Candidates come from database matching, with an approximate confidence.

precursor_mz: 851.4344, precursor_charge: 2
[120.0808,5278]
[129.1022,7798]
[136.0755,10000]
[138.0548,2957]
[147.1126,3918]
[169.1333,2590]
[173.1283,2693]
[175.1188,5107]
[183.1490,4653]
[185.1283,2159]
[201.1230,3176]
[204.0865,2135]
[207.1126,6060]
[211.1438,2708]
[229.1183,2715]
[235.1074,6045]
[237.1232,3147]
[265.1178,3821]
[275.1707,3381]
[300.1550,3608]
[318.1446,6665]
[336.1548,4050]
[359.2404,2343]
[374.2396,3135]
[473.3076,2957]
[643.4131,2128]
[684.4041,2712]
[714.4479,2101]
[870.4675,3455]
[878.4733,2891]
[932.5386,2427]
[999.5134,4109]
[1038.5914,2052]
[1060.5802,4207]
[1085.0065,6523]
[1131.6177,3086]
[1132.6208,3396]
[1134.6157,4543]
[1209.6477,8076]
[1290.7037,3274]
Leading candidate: IDYTPIEGEPIDLAR (0.90)
Chemical formula: C76H120N18O26 | Calculated mass: 1700.8621 Da | Mass error: -4.6 ppm | Cleavages seen: 7 of 14 | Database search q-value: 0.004 | Taxon: Acetivibrio thermocellus | Neutral mass: 1700.854 Da | Residues whose order the peaks leave open: I1-D2, Y3-T4, P5-I6, G8-E9, P10-D12, L13-A14
Marked peaks: 136.0755 Imm-Y, 175.1188 y(1), 201.1230 a(2), 229.1183 b(2), 300.1550 int(IEG), 359.2404 y(3), 684.4041 y(6), 870.4675 y(8), 999.5134 y(9), 1209.6477 y(11)
Probable co-eluting peptide: SFTYAAGASMAGIVVGAK [z=2] - 147.1126 y(1), 235.1074 b(2), 275.1707 y(3), 336.1548 b(3), 374.2396 y(4), 473.3076 y(5), 643.4131 y(7), 714.4479 y(8), 1060.5802 y(12), 1131.6177 y(13)

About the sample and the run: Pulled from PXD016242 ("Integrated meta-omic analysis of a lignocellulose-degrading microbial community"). Sample details: organism: SEM1b microbial consortium (Ruminiclostridium thermocellum, Coprothermobacter proteolyticus, Methanothermobacter thermautotrophicus and others); material: cells from culture; medium: spruce cellulose medium; time: 13 h. The peptides result from digestion with trypsin. Fragmentation by HCD; spectra measured on Q Exactive.